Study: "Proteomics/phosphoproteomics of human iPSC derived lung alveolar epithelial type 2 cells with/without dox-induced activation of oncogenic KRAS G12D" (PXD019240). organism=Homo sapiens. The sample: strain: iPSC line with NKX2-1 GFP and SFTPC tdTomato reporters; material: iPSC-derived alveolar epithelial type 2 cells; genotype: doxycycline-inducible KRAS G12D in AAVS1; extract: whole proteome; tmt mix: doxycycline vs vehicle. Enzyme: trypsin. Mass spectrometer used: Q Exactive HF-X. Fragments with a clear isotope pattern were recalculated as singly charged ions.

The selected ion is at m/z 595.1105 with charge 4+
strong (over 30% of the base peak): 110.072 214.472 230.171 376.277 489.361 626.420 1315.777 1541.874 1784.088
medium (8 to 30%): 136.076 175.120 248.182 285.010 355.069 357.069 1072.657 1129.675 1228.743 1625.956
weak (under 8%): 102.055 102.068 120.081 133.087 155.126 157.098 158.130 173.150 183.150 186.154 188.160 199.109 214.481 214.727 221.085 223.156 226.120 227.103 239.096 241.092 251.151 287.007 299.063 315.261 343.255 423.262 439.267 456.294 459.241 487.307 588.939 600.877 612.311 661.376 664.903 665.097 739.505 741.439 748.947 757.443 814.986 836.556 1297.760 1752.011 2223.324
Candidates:
1. [+229.1629]-ISGNNK[+229.1629]GVSPEPIHLK[+229.1629] | secure, 99%
PTMs: a TMT 6/10/11-plex tag on the N-terminus, a TMT 6/10/11-plex tag on K6 and a TMT 6/10/11-plex tag on K16
Theoretical neutral mass: 2376.4098 Da
Share of listed intensity explained: 55%
Bonds covered: 11 of 15
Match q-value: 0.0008
Protein match: Dynamin-1-like protein (DNM1L, O00429)
Position in protein: 118-133
Protein's organism: Homo sapiens
Stretches of unproven order: S2-G3, N4-K6, P10-E11
Ions assigned: 102.055 = imm(E) | 110.072 = imm(H) | 157.098 = GV internal | 199.109 = PE-CO internal | 223.156 = IH-CO internal | 227.103 = PE internal | 230.171 = cleaved tag | 251.151 = IH internal | 315.261 = a(1)+ | 343.255 = b(1)+ | 376.277 = y(1)+ | 487.307 = b(3)+ | 489.361 = y(2)+ | 626.420 = y(3)+ | 739.505 = y(4)+ | 836.556 = y(5)+ | 1072.657 = b(6)+ | 1129.675 = b(7)+ | 1228.743 = b(8)+ | 1297.760 = b(9)-H2O+ | 1315.777 = b(9)+ | 1541.874 = b(11)+ | 1752.011 = b(13)+